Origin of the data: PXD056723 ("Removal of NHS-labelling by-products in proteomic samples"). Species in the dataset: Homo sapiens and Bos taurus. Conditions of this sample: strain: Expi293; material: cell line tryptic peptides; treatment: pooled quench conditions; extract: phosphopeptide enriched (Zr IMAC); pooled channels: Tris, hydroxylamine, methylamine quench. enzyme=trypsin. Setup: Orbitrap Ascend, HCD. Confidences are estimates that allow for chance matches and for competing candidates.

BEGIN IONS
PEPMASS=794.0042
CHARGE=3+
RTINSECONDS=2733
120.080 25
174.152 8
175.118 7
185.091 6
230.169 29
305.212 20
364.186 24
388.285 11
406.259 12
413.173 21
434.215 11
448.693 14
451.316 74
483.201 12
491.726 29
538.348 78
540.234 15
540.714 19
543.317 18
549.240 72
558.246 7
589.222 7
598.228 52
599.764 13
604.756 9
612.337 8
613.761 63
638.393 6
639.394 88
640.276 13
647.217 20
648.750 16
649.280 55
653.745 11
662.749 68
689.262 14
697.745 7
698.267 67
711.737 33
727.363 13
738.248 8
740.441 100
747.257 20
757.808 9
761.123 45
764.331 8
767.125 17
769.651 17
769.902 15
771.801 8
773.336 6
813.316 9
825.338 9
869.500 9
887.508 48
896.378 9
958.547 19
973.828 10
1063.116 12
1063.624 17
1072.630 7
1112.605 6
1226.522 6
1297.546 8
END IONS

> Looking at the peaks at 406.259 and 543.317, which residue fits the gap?
A gap of 137.058 fits histidine (H), residue mass 137.059.

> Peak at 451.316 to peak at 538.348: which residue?
The peaks are 87.032 apart, matching serine (S) with residue mass 87.032.

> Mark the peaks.
451.32 is y1; 538.35 is y2; 639.39 is y3; 740.44 is y4; 887.51 is y5; 958.55 is y6; 406.26 is b1; 543.32 is b2; 825.34 is b4; 413.17 is b4++; 896.38 is b5; 448.69 is b5++; 647.22 is b8++; 711.74 is b9++; 747.26 is b10++; 869.50 is y5-H2O; 612.34 is b3-H3PO4; 727.36 is b4-H3PO4; 364.19 is b4-H3PO4++; 483.20 is b6-H3PO4++; 540.71 is b7-H3PO4++; 598.23 is b8-H3PO4++; 662.75 is b9-H3PO4++; 698.27 is b10-H3PO4++; 738.25 is b10-H2O++; 771.80 is b11-H3PO4++; 120.08 is imm. F; 305.21 is intact tag

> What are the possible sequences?
(tmtpro)-THS(ph)DAS(ph)DDEAFTTSK(tmtpro)
How sure: 0.99